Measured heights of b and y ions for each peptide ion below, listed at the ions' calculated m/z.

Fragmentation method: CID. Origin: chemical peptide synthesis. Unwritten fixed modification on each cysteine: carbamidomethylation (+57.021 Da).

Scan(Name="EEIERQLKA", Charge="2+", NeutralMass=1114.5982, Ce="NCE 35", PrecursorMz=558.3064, x=np.array([218.150, 230.150, 259.092, 308.200, 329.164, 331.234, 372.177, 393.193, 429.264, 449.735, 459.293, 493.785, 501.219, 513.783, 615.394, 657.320, 744.436, 785.379, 857.520, 898.463, 986.563, 1026.558]), int=np.array([225, 1, 176, 33, 9, 42, 43, 31, 473, 60, 36, 238, 49, 344, 288, 104, 209, 173, 182, 1000, 7, 5]), assignment=["y2", "y4^2", "b2", "y5^2", "b5^2", "y3", "b3", "b6^2", "y7^2", "b7^2", "y4", "y8^2", "b4", "b8^2", "y5", "b5", "y6", "b6", "y7", "b7", "y8", "b8"])

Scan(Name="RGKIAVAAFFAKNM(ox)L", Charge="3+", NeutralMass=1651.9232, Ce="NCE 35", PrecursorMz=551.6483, x=np.array([214.130, 228.158, 261.141, 263.677, 279.137, 313.211, 342.225, 348.729, 370.194, 384.248, 393.180, 443.728, 455.309, 457.782, 479.247, 514.765, 521.275, 526.346, 531.316, 564.299, 566.835, 592.312, 625.414, 630.882, 656.360, 687.904, 696.452, 739.381, 761.422, 767.489, 886.449, 914.557, 957.486, 1028.523, 1061.625, 1127.592, 1132.663]), int=np.array([17, 6, 21, 38, 41, 150, 42, 182, 525, 524, 89, 653, 73, 958, 73, 101, 375, 176, 697, 10, 168, 789, 118, 259, 41, 301, 139, 1000, 674, 222, 542, 97, 162, 66, 8, 1, 6]), assignment=["b2", "b4^2", "y4^2", "b5^2", "y2", "b6^2", "b3", "b7^2", "y6^2", "b8^2", "y3", "y7^2", "b4", "b9^2", "y8^2", "y9^2", "y4", "b5", "b10^2", "y10^2", "b11^2", "y5", "b6", "b12^2", "y12^2", "b13^2", "b7", "y6", "b14^2", "b8", "y7", "b9", "y8", "y9", "b10", "y10", "b11"])

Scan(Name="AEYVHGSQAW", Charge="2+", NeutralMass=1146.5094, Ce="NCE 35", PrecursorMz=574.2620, x=np.array([201.087, 205.097, 276.134, 300.642, 329.153, 364.150, 372.669, 404.193, 436.698, 463.219, 472.217, 474.222, 491.225, 538.743, 548.246, 600.278, 657.299, 685.305, 744.331, 784.374, 872.390, 943.427, 947.437, 1076.480]), int=np.array([60, 321, 185, 1, 4, 43, 5, 33, 32, 76, 138, 130, 8, 30, 53, 87, 7, 98, 64, 46, 308, 1000, 161, 1]), assignment=["b2", "y1", "y2", "b5^2", "b6^2", "b3", "b7^2", "y3", "b8^2", "b4", "b9^2", "y8^2", "y4", "y9^2", "y5", "b5", "b6", "y6", "b7", "y7", "b8", "b9", "y8", "y9"])

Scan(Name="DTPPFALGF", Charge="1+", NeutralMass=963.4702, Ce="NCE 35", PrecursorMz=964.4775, x=np.array([314.135, 336.192, 407.229, 411.187, 554.297, 558.256, 629.293, 651.350, 742.377, 748.403, 799.398, 849.451]), int=np.array([4, 1, 2, 3, 2, 19, 131, 22, 417, 1000, 152, 13]), assignment=["b3", "y3", "y4", "b4", "y5", "b5", "b6", "y6", "b7", "y7", "b8", "y8"])

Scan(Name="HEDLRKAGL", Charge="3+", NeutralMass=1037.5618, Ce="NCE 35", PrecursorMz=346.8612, x=np.array([132.102, 189.123, 194.631, 248.114, 260.160, 267.109, 326.164, 329.224, 382.136, 386.737, 388.255, 390.212, 425.730, 451.259, 495.220, 544.357, 651.321]), int=np.array([27, 7, 1, 1, 1, 31, 12, 810, 1000, 9, 6, 6, 8, 44, 1, 32, 1]), assignment=["y1", "y2", "y4^2", "b4^2", "y3", "b2", "b5^2", "y6^2", "b3", "y7^2", "y4", "b6^2", "b7^2", "y8^2", "b4", "y5", "b5"])

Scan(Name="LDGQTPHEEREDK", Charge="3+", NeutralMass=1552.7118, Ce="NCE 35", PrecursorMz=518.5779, x=np.array([147.113, 229.118, 262.140, 274.145, 286.140, 338.667, 375.182, 391.182, 403.188, 414.198, 439.704, 471.717, 504.225, 520.244, 547.283, 570.768, 582.276, 612.299, 634.797, 646.797, 663.308, 676.326, 704.310, 720.821, 749.358, 805.369, 878.400, 942.428, 1007.443, 1039.480, 1140.528]), int=np.array([3, 132, 44, 5, 11, 35, 2, 1, 18, 17, 5, 62, 10, 20, 9, 177, 2, 3, 37, 72, 1000, 11, 62, 490, 2, 13, 4, 2, 1, 4, 1]), assignment=["y1", "b2", "y2", "y4^2", "b3", "y5^2", "b7^2", "y3", "y6^2", "b4", "b8^2", "y7^2", "b9^2", "y8^2", "y4", "y9^2", "b10^2", "b6", "y10^2", "b11^2", "y11^2", "y5", "b12^2", "y12^2", "b7", "y6", "b8", "y7", "b9", "y8", "y9"])

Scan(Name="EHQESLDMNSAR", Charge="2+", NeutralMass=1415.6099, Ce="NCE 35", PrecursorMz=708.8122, x=np.array([246.156, 267.109, 333.188, 347.153, 395.167, 403.695, 420.180, 447.211, 447.231, 511.732, 524.210, 542.722, 575.761, 578.271, 586.238, 611.242, 644.291, 693.298, 724.326, 806.383, 839.353, 893.415, 970.393, 1022.457, 1084.436, 1150.516, 1171.468, 1242.505]), int=np.array([30, 283, 107, 2, 174, 3, 6, 195, 195, 6, 118, 11, 185, 567, 6, 61, 291, 635, 88, 349, 170, 903, 65, 772, 43, 1000, 21, 38]), assignment=["y2", "b2", "y3", "y6^2", "b3", "y7^2", "b7^2", "y8^2", "y4", "y9^2", "b4", "b9^2", "y10^2", "y5", "b10^2", "b5", "y11^2", "y6", "b6", "y7", "b7", "y8", "b8", "y9", "b9", "y10", "b10", "b11"])

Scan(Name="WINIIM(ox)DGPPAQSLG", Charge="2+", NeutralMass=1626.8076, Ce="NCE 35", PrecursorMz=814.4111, x=np.array([276.155, 300.171, 404.214, 414.214, 475.251, 527.298, 572.304, 640.382, 669.357, 726.378, 787.417, 841.405, 902.444, 959.466, 988.440, 1056.518, 1101.525, 1153.571, 1214.609, 1224.608, 1328.651, 1352.667, 1439.699, 1441.736]), int=np.array([33, 71, 109, 161, 15, 432, 115, 741, 719, 481, 448, 367, 382, 594, 1000, 135, 436, 38, 74, 233, 20, 315, 326, 23]), assignment=["y3", "b2", "y4", "b3", "y5", "b4", "y6", "b5", "y7", "y8", "b6", "y9", "b7", "b8", "y10", "b9", "y11", "b10", "y12", "b11", "y13", "b12", "b13", "y14"])

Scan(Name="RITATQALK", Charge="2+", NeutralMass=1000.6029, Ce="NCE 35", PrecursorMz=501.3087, x=np.array([147.113, 230.150, 260.197, 270.192, 272.166, 280.674, 316.192, 331.234, 336.195, 371.714, 423.258, 428.256, 442.277, 459.293, 543.325, 560.340, 631.377, 671.383, 732.425, 742.421, 845.509, 855.505]), int=np.array([88, 20, 177, 23, 16, 6, 15, 135, 79, 307, 39, 54, 123, 64, 91, 49, 27, 333, 55, 1000, 65, 944]), assignment=["y1", "y4^2", "y2", "b2", "b5^2", "y5^2", "y6^2", "y3", "b6^2", "b7^2", "y8^2", "b8^2", "b4", "y4", "b5", "y5", "y6", "b6", "y7", "b7", "y8", "b8"])

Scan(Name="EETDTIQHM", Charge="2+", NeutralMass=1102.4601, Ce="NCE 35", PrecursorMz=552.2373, x=np.array([259.092, 264.634, 287.117, 315.157, 360.140, 372.671, 415.176, 475.167, 477.712, 487.716, 528.260, 576.215, 629.308, 689.299, 744.334, 817.357, 845.382, 954.416, 974.425]), int=np.array([100, 2, 587, 7, 20, 8, 1000, 22, 40, 15, 996, 37, 797, 58, 468, 33, 454, 15, 5]), assignment=["b2", "y4^2", "y2", "y5^2", "b3", "y6^2", "y3", "b4", "b8^2", "y8^2", "y4", "b5", "y5", "b6", "y6", "b7", "y7", "b8", "y8"])

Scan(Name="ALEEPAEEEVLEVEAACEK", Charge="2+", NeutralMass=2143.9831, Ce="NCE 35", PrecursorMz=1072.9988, x=np.array([314.171, 436.186, 443.214, 507.223, 540.266, 574.287, 578.260, 611.304, 638.808, 707.303, 740.346, 767.851, 806.371, 851.896, 869.389, 935.414, 980.938, 998.431, 1037.480, 1048.498, 1097.500, 1147.566, 1210.584, 1276.609, 1339.626, 1405.651, 1438.695, 1534.694, 1567.737, 1605.731, 1638.775, 1702.784, 1709.812, 1831.827, 1869.842, 1960.869, 1998.885]), int=np.array([11, 203, 85, 190, 17, 3, 319, 53, 3, 621, 151, 12, 580, 1000, 163, 772, 98, 174, 19, 725, 315, 299, 365, 320, 283, 377, 291, 153, 167, 68, 112, 901, 146, 55, 25, 10, 28]), assignment=["b3", "y3", "b4", "y4", "b5", "y10^2", "y5", "b6", "y11^2", "y6", "b7", "y13^2", "y7", "y15^2", "b8", "y8", "y17^2", "b9", "y18^2", "y9", "b10", "y10", "b11", "y11", "b12", "y12", "b13", "y13", "b14", "y14", "b15", "y15", "b16", "y16", "b17", "y17", "b18"])

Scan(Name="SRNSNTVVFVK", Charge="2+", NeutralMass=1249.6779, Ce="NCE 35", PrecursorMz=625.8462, x=np.array([244.140, 246.181, 280.133, 296.197, 358.183, 380.191, 393.250, 403.742, 429.725, 445.215, 492.318, 503.259, 504.280, 552.793, 559.258, 582.330, 591.386, 660.306, 692.434, 759.374, 806.477, 858.443, 893.509, 1005.511, 1007.552, 1104.580]), int=np.array([26, 152, 2, 56, 6, 64, 430, 5, 106, 12, 188, 209, 625, 373, 33, 44, 52, 33, 35, 386, 14, 1000, 36, 771, 388, 702]), assignment=["b2", "y2", "b5^2", "y5^2", "b3", "b7^2", "y3", "y7^2", "b8^2", "b4", "y4", "b9^2", "y9^2", "b10^2", "b5", "y10^2", "y5", "b6", "y6", "b7", "y7", "b8", "y8", "b9", "y9", "b10"])

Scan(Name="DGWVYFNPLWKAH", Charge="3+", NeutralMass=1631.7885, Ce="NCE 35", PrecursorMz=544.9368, x=np.array([156.077, 173.056, 178.108, 227.114, 271.148, 327.690, 355.209, 359.135, 376.216, 433.238, 458.203, 541.288, 588.303, 621.267, 637.838, 654.372, 703.848, 730.877, 739.367, 751.425, 759.388, 768.335, 865.468, 882.378, 979.431, 1012.536, 1092.515, 1175.600]), int=np.array([6, 5, 1, 6, 1, 3, 7, 333, 12, 44, 176, 1, 797, 47, 1000, 5, 17, 50, 8, 33, 12, 11, 5, 3, 1, 1, 1, 1]), assignment=["y1", "b2", "y3^2", "y2", "y4^2", "y5^2", "y3", "b3", "y6^2", "y7^2", "b4", "y4", "y9^2", "b5", "y10^2", "y5", "b11^2", "y11^2", "b12^2", "y6", "y12^2", "b6", "y7", "b7", "b8", "y8", "b9", "y9"])